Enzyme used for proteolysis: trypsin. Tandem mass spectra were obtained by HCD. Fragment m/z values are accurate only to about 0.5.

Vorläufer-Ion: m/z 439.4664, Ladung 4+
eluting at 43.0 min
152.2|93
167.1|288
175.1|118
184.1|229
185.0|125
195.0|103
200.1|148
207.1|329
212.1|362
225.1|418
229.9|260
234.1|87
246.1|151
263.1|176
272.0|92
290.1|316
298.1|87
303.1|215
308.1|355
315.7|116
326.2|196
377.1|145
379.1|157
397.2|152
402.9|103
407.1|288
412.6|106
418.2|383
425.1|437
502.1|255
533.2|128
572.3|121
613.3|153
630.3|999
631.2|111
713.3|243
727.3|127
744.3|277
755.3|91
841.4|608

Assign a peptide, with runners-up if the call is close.
HSTVFDNLPNPDDRK
Assignment confidence: 99%
Close rivals: none

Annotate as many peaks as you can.
m/z 152.2: y2++
m/z 207.1: b2-H2O
m/z 225.1: b2
m/z 298.1: a3
m/z 303.1: y2
m/z 308.1: b3-H2O
m/z 315.7: y5++
m/z 326.2: b3
m/z 397.2: a4
m/z 407.1: b4-H2O
m/z 418.2: y3
m/z 425.1: b4
m/z 533.2: y4
m/z 572.3: b5
m/z 613.3: y5-NH3
m/z 630.3: y5
m/z 631.2: y5 13C
m/z 727.3: y6-NH3 or b13++
m/z 744.3: y6
m/z 841.4: y7